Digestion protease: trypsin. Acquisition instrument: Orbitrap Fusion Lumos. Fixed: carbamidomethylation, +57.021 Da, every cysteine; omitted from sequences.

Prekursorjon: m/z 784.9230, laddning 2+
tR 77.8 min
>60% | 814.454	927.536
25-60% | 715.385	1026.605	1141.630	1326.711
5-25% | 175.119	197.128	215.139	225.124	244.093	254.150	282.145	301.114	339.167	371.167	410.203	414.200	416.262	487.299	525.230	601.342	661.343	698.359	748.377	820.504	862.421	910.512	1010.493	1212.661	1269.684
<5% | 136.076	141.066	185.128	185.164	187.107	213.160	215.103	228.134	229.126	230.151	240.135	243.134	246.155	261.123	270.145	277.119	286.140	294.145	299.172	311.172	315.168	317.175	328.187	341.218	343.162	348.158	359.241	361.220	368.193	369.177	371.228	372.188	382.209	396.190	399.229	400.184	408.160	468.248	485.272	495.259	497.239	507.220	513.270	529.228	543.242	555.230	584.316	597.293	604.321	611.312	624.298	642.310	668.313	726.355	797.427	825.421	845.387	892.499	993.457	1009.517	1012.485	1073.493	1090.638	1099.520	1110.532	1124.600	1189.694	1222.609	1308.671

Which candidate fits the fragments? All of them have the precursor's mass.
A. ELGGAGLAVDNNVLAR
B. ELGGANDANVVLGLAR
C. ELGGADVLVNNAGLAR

C; ELGGADVLVNNAGLAR. Count of matched b and y ions: 8 for A, 9 for B and 17 for C.

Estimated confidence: 0.99
Assigned peaks:
927.536  y(9)+
814.454  y(8)+
715.385  y(7)+
1141.630  y(11)+
1326.711  y(14)+
1026.605  y(10)+
215.139  a(2)+
525.230  b(6)-H2O+
301.114  int. GGAD
339.167  b(4)-H2O+
175.119  y(1)+
1212.661  y(12)+
601.342  y(6)+
225.124  b(2)-H2O+
410.203  b(5)-H2O+
1269.684  y(13)+
282.145  b(3)-H2O+
416.262  y(4)+
487.299  y(5)+
244.093  int. GAD
910.512  y(9)-NH3+
698.359  y(7)-NH3+
797.427  y(8)-NH3+
243.134  b(2)+
624.298  b(7)-H2O+
584.316  y(6)-NH3+
328.187  int. DVL
246.155  y(2)+
642.310  b(7)+
286.140  int. ADV
1124.600  y(11)-NH3+
543.242  b(6)+
185.128  int. LA
215.103  int. DV
187.107  int. DV-CO
185.164  int. VL-CO
228.134  int. LGG
359.241  y(3)+
229.126  y(2)-NH3+
299.172  int. LGGA
343.162  int. GADV
213.160  int. VL